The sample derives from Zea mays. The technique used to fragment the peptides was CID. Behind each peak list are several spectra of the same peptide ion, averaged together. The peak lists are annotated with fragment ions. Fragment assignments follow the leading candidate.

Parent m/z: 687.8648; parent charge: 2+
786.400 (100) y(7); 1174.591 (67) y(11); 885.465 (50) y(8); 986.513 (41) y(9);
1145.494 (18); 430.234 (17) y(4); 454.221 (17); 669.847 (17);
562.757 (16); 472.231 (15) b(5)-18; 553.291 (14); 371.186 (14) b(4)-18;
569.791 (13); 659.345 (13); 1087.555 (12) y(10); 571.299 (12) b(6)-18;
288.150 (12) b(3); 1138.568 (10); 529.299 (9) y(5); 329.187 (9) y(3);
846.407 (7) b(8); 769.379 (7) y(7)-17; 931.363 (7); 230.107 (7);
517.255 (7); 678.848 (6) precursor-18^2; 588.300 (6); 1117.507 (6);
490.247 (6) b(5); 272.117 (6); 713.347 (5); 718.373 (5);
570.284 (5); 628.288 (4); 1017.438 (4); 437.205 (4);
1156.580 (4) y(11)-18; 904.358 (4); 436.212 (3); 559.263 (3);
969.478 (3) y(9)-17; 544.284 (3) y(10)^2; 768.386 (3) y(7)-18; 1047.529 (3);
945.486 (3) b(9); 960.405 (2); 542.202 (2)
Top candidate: TVSTTVQEVTGPR
Assignment confidence: almost certain, 99%
Elemental formula: C57H99N17O22
Monoisotopic mass: 1373.7151 Da
Share of listed intensity explained: 66%
Backbone bonds with an ion: 8 of 12
Order not shown by the fragments: T1-V2, Q7-E8, G11-R13